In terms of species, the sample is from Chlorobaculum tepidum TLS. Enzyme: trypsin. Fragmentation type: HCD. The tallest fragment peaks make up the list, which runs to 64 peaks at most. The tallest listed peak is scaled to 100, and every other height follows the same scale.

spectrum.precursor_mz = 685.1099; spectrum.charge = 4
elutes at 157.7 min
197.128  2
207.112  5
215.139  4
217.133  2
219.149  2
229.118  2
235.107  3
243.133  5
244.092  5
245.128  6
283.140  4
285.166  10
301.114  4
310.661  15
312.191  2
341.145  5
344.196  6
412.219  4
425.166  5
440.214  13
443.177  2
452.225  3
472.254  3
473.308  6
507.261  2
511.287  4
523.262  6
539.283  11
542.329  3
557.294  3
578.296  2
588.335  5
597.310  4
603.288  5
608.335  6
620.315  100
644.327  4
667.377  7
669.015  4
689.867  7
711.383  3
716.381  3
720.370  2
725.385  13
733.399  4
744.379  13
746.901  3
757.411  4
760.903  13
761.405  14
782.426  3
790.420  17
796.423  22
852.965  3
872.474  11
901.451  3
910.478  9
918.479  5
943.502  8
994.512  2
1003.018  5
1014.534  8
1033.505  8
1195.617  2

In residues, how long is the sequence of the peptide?
25 residues.

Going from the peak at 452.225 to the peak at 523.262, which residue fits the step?
The peaks are 71.037 apart, matching alanine (A) with residue mass 71.037.

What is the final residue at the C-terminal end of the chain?
It is arginine (R).

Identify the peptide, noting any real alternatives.
1) RQPGSAFKPFVYAAAIDQGIPANYR: confident, 99%

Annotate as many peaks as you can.
  207.112 internal-YA-CO
  217.133 internal-PF-CO
  229.118 internal-ID
  235.107 internal-YA
  244.092 internal-DQ
  245.128 internal-PF
  283.140 internal-QPG
  285.166 b2
  301.114 internal-DQG
  310.661 y5^2
  344.196 internal-PFV
  452.225 y3
  507.261 internal-PFVY
  523.262 y4
  578.296 internal-PFVYA
  597.310 b6
  603.288 y5-NH3
  608.335 b11^2
  620.315 y5
  669.015 b19^3
  689.867 b12^2
  716.381 a7
  725.385 b13^2
  733.399 y6
  744.379 b7
  760.903 b14^2
  761.405 b14^2 isotope
  790.420 y7
  796.423 b15^2
  852.965 b16^2
  872.474 b8
  901.451 y8-NH3
  910.478 b17^2
  918.479 y8
  994.512 b19-NH3^2
  1003.018 b19^2
  1033.505 y9

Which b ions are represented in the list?
b2, b6, b7, b8, b11, b12, b13, b14, b15, b16, b17 and b19.

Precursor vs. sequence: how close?
With a calculated m/z of 685.1107, the error comes to -1.1 ppm.

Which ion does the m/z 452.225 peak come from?
The m/z 452.225 peak is y3, meaning the last 3 residues (NYR), charge 1+.

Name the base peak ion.
m/z 620.315 is assigned as y5, that is, the last 5 residues (PANYR), charge 1+.